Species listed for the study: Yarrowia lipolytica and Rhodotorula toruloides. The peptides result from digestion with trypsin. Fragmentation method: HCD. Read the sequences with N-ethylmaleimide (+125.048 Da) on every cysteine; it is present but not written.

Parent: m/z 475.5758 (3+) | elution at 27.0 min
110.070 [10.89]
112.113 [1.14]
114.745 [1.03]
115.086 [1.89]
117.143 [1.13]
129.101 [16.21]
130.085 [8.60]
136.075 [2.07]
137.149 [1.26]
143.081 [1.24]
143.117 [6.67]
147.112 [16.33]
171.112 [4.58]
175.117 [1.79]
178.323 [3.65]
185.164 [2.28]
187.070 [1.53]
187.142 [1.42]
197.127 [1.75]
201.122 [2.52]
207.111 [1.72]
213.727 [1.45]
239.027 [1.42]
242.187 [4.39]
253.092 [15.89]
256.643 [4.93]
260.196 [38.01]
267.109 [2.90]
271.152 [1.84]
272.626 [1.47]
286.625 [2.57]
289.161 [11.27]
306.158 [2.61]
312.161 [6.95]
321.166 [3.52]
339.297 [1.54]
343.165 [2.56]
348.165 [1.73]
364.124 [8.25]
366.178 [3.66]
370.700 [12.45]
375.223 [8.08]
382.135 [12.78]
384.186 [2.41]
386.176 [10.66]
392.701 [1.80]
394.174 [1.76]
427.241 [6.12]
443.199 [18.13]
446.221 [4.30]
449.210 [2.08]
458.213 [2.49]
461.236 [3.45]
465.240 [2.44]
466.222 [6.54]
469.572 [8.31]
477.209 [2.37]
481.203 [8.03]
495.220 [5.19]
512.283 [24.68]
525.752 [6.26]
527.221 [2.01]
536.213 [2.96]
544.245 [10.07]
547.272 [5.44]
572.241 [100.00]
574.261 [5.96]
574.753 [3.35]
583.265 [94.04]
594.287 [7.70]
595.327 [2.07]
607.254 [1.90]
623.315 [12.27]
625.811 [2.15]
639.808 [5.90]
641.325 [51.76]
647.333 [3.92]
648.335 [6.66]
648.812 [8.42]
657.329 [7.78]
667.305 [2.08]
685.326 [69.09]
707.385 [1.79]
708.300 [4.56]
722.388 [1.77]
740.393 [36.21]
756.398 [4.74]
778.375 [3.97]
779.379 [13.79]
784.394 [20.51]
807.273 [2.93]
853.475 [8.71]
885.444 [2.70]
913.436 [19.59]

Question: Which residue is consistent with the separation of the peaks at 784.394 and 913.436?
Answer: Peak-to-peak difference 129.042; matches glutamate (E), residue mass 129.043.

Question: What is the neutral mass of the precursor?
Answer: It comes to 1423.706 Da, via (m/z − 1.00728) × 3.

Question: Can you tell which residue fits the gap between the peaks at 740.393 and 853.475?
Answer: gap=113.082; residue=leucine or isoleucine (L/I); residue mass=113.084

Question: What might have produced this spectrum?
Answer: RNDGELVEHDLK
Confidence: very high

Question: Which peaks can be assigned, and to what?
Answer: 147.112 y1+; 260.196 y2+; 375.223 y3+; 512.283 y4+; 256.643 y4++; 641.325 y5+; 321.166 y5++; 740.393 y6+; 370.700 y6++; 853.475 y7+; 427.241 y7++; 271.152 b2+; 386.176 b3+; 443.199 b4+; 572.241 b5+; 286.625 b5++; 685.326 b6+; 343.165 b6++; 784.394 b7+; 392.701 b7++; 913.436 b8+; 525.752 b9++; 583.265 b10++; 639.808 b11++; 129.101 y1-H2O+; 130.085 y1-NH3+; 242.187 y2-H2O+; 623.315 y5-H2O+; 312.161 y5-H2O++; 722.388 y6-H2O+; 384.186 b7-NH3++; 574.261 b10-H2O++; 574.753 b10-NH3++; 544.245 a5+; 657.329 a6+; 756.398 a7+; 885.444 a8+; 469.572 prec-H2O+++; 187.070 GE internal; 253.092 HD internal; 267.109 EH internal; 348.165 VEH-H2O internal; 364.124 EHD-H2O internal; 366.178 VEH internal; 382.135 EHD internal; 481.203 VEHD internal; 495.220 EHDL internal; 110.070 immonium H

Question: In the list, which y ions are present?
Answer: y1, y2, y3, y4, y5, y6 and y7.

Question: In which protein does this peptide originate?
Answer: tRNA (guanine(37)-N1)-methyltransferase (FGENESH: predicted gene_9.475, A0A0K3CK22, Rhodotorula toruloides), residues 77 to 88; it is shared, with other genes numbering 1.